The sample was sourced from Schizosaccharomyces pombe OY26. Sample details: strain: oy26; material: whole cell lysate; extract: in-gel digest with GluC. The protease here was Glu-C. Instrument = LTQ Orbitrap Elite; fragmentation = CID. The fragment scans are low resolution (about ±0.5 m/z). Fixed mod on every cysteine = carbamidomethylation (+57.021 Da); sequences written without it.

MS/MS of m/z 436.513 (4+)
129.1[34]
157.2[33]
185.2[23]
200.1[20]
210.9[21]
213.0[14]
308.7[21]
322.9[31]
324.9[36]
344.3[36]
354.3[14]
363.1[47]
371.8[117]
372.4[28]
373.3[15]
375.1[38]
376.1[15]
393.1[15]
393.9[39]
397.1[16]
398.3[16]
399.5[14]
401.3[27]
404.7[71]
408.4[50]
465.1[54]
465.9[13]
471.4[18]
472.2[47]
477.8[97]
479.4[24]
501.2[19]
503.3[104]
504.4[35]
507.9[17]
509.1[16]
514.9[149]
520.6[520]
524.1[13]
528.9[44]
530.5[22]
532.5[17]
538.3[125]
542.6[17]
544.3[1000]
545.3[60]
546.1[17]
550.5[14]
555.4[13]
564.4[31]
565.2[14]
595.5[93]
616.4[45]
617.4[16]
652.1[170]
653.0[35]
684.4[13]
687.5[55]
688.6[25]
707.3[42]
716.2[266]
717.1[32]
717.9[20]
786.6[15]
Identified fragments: 375.1 [y3 +RAE], 503.3 [y4 +K], 616.4 [y5 +I], 687.5 [y6 +A], 595.5 [y11++], 652.1 [y12++ +L], 716.2 [y13++ +K], 477.8 [y13+++], 520.6 [y14+++ +K], 544.3 [y15+++ +A], 185.2 [b2 +IA], 479.4 [b9++], 528.9 [b10++ +V], 564.4 [b11++ +A], 504.4 [y4 iso1], 617.4 [y5 iso1], 688.6 [y6 iso1]
Best candidate: IAKKLTCAAVAIKRAE, 99%
Chemical formula: C76H139N23O21S
Explained intensity: 63%
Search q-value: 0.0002
Protein: Probable pyruvate decarboxylase Pdc101 (pdc101, Q92345)
Species: Schizosaccharomyces pombe